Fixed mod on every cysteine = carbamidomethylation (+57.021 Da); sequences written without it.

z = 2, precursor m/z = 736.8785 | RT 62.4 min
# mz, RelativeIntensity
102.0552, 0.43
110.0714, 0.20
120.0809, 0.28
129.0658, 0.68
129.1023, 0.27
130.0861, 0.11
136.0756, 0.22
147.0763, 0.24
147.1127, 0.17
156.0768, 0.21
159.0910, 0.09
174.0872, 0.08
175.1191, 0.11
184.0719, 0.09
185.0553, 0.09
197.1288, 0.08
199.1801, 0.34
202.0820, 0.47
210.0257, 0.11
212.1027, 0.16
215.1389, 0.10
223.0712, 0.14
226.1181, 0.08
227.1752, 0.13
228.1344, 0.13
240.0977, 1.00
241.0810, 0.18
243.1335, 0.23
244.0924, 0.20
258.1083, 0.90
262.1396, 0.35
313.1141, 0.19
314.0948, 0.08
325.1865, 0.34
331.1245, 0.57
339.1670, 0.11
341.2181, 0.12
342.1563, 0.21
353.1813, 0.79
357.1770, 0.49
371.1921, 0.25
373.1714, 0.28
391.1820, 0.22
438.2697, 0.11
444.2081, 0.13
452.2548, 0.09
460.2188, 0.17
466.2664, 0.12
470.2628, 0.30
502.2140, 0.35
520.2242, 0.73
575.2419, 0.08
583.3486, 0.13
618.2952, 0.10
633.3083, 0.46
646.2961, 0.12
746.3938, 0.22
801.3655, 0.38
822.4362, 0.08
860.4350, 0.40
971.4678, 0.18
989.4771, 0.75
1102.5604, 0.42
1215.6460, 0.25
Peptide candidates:
  EQLIENLIEEDK, probability 0.99
Modifications: none
Theoretical neutral mass: 1471.7406 Da
Labelled peaks: {"a1": 102.0552, "y1-H2O": 129.1023, "y1-NH3": 130.0861, "y1": 147.1127, "int. LI-CO": 199.1801, "int. IE-CO": 215.1389, "int. LI": 227.1752, "int. NL": 228.1344, "b2-H2O": 240.0977, "b2-NH3": 241.0810, "int. IE": 243.1335, "int. EN": 244.0924, "b2": 258.1083, "y2": 262.1396, "int. IEN-H2O": 339.1670, "int. NLI": 341.2181, "b3-H2O": 353.1813, "int. IEN": 357.1770, "b3": 371.1921, "y3-H2O": 373.1714, "y3": 391.1820, "b4-H2O": 466.2664, "int. LIEN": 470.2628, "y4-H2O": 502.2140, "y4": 520.2242, "y5": 633.3083, "y6": 746.3938, "b7-H2O": 822.4362, "y7": 860.4350, "y8-H2O": 971.4678, "y8": 989.4771, "y9": 1102.5604, "y10": 1215.6460}

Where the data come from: The specimen is from Ovis aries. Digestion enzyme: trypsin. MS used: Q Exactive Plus.